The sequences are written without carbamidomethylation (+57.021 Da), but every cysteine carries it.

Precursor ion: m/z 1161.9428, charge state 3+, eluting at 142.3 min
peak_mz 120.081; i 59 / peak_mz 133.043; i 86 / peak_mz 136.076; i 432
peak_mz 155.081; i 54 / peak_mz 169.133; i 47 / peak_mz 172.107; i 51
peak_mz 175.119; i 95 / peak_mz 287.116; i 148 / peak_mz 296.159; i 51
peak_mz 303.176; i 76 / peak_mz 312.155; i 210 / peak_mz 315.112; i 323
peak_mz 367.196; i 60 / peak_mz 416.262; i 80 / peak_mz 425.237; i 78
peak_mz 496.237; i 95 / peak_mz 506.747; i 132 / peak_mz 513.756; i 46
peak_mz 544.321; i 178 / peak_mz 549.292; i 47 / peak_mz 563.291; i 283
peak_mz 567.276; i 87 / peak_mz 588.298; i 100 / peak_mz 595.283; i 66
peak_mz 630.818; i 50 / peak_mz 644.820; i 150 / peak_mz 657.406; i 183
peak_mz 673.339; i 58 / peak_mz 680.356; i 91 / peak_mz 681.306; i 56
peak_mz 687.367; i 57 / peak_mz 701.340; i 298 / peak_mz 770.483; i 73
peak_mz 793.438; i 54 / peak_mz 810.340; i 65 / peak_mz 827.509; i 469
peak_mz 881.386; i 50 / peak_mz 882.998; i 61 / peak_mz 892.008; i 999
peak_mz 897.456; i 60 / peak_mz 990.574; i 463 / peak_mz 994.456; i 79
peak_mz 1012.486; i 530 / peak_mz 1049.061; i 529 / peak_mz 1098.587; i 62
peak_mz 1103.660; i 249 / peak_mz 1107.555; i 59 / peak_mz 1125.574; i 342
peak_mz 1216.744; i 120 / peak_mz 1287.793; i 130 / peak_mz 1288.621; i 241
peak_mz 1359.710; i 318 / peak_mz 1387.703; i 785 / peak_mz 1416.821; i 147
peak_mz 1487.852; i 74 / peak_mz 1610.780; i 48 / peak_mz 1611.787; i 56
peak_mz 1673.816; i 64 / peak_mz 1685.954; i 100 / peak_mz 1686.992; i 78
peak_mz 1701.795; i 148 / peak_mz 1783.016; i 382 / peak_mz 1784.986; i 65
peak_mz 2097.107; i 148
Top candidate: GCDRIVPVDIYVPGCPPTAEALLYGILQLQR
Probability: 99%
Mods: only the fixed ones
Calculated mass: 3482.8054 Da
Precursor error: +0.3 ppm
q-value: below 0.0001
Organism: Mus musculus
Matched peaks:
  175.119 y1 +R
  303.176 y2 +Q
  416.262 y3 +L
  544.321 y4 +Q
  657.406 y5 +L
  770.483 y6 +I
  827.509 y7 +G
  990.574 y8 +Y
  1103.660 y9 +L
  1216.744 y10 +L
  1287.793 y11 +A
  1416.821 y12 +E
  1487.852 y13 +A
  1685.954 y15 +PT
  1783.016 y16 +P
  892.008 y16 2+
  2097.107 y19 +PGC
  1049.061 y19 2+
  1098.587 y20 2+ +V
  701.340 b6
  897.456 b8 +PV
  1012.486 b9 +D
  506.747 b9 2+
  1125.574 b10 +I
  563.291 b10 2+
  1288.621 b11 +Y
  644.820 b11 2+
  1387.703 b12 +V
  1701.795 b15 +PGC
  882.998 y16-H2O 2+
  1107.555 b10-H2O
  1359.710 a12
  1673.816 a15
  155.081 internal PG
  296.159 internal PPT
  312.155 internal PVD
  315.112 internal PGC
  367.196 internal PPTA
  425.237 internal PVDI
  496.237 internal PPTAE
  567.276 internal PPTAEA
  588.298 internal PVDIY
  687.367 internal PVDIYV
  133.043 Imm-C(cam)
  136.076 Imm-Y

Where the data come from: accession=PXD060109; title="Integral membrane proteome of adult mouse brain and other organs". Sample: Mus musculus. Recorded for this sample: genotype: wild type; material: heart; extract: integral membrane fraction (carbonate-extracted); time: adult. Proteins were cut into peptides with trypsin.